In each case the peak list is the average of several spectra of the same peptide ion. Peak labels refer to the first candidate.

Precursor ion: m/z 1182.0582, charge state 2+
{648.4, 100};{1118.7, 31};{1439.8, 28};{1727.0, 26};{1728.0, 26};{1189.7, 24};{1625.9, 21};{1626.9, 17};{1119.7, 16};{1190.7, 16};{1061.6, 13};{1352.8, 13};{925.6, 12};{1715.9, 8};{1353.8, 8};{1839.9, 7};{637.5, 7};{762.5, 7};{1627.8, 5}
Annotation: 648.4 is y6, 1061.6 is y9, 1118.7 is y10, 1189.7 is y11, 1352.8 is y12, 1439.8 is y13, 1625.9 is y15, 1727.0 is y16, 1839.9 is y17, 637.5 is b5, 1715.9 is b15, 1119.7 is y10 M+1, 1190.7 is y11 M+1, 1353.8 is y12 M+1, 1626.9 is y15 M+1, 1728.0 is y16 M+1
Leading candidate: NDFFITGESYAGHYIPAFASR (strong, 90%)
Molecular formula: C110H151N27O32
Calculated mass: 2362.1018 Da
Cleavages seen: 9 of 20

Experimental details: Taxonomy: Zea mays. Peptides were fragmented with HCD. Expect fragment mass errors of up to 0.5 m/z.